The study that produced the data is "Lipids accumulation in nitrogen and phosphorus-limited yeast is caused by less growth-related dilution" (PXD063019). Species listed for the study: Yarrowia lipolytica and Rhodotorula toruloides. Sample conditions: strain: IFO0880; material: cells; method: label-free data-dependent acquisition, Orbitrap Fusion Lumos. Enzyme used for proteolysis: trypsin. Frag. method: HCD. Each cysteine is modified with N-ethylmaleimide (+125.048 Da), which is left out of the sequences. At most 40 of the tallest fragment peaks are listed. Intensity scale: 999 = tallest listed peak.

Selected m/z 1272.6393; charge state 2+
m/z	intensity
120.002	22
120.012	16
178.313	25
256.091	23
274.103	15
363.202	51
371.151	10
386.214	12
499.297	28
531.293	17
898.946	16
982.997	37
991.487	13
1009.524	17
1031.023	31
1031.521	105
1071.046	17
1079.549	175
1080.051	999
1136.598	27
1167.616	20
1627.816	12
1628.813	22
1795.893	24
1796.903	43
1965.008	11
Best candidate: DSALPPPAPAPTFDSAPALGGDLPNR (prob. 0.90)
Modifications: none
Molecular formula: C113H174N30O37
Share of listed intensity explained: 27%
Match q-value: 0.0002
Neutral mass: 2543.264 Da
Ion assignments: 256.091 (b3-18); 274.103 (b3); 363.202 (internal PPPA); 386.214 (y3); 499.297 (y4); 531.293 (internal PPPAPA); 1031.023 (y21(2+)); 1071.046 (y22-17(2+)); 1079.549 (y22(2+)); 1167.616 (y12); 1627.816 (y16); 1628.813 (y16 iso1); 1795.893 (y18); 1796.903 (y18 iso1)